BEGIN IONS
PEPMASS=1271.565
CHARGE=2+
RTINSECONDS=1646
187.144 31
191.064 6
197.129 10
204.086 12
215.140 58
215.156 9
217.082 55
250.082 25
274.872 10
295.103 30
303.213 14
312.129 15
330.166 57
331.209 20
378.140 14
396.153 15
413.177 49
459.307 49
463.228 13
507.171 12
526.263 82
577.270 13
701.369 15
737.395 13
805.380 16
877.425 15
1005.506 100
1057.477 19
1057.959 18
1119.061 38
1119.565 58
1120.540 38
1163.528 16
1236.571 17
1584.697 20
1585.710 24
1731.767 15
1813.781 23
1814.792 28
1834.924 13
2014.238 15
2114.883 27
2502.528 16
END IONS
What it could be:
#1 SELVGGWGGDYWDDGPNYDGVRK	high, 90%
Formula: C113H156N30O38
Bonds covered: 9 of 22
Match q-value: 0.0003
Neutral mass: 2541.115 Da
Stretches of unproven order: S1-E2, V4-W7, G8-D10, Y11-D13, G15-N17, Y18-D19, G20-V21, R22-K23
Ions assigned: 217.08 = b2, 303.21 = y2, 330.17 = b3, 459.31 = y4, 737.40 = y6, 1005.51 = y9, 1120.54 = y10, 1163.53 = y21^2+, 1584.70 = y13, 1585.71 = y13 M+1, 1813.78 = y16, 1814.79 = y16 M+1

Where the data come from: Experimental condition: organism: Arabidopsis thaliana; strain: Columbia; material: native 2D gel piece of submerged culture medium; genotype: wild type; medium: B5 liquid medium with 1% sucrose; extract: in-gel Lys-C/trypsin digest; in-gel activity: highest active spot. The protease used was trypsin. Recorded with HCD fragmentation (instrument: Q Exactive).